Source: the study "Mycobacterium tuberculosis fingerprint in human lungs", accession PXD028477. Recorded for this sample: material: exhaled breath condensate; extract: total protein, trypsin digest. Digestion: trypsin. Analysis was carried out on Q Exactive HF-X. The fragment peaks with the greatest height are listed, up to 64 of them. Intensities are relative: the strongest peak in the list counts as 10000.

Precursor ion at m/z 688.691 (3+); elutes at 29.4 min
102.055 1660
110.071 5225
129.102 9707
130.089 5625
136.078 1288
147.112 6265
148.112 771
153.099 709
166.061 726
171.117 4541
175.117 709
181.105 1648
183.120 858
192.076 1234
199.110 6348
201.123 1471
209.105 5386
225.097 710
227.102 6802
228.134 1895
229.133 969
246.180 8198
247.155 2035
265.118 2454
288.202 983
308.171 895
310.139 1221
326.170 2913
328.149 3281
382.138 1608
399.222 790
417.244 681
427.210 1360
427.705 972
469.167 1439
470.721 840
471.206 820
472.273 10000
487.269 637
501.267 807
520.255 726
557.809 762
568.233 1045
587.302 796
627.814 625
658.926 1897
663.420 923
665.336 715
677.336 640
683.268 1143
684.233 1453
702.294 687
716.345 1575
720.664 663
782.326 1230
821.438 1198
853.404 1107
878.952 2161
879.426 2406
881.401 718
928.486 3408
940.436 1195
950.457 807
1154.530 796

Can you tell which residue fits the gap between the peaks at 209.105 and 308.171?
They sit 99.066 apart, and that matches valine (V) (residue mass 99.068).

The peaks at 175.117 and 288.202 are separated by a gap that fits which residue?
A gap of 113.085 fits leucine or isoleucine (L/I), residue mass 113.084.

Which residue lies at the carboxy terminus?
Residue: arginine (R).

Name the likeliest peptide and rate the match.
1. AHVDALRTHLAPYSDELR	0.99

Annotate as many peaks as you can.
{"175.117": "y1", "288.202": "y2", "417.244": "y3", "879.426": "y7", "950.457": "y8", "821.438": "y14++", "878.952": "y15++", "928.486": "y16++", "209.105": "b2", "308.171": "b3", "501.267": "b9++", "557.809": "b10++", "102.055": "imm E", "110.071": "imm H", "136.078": "imm Y"}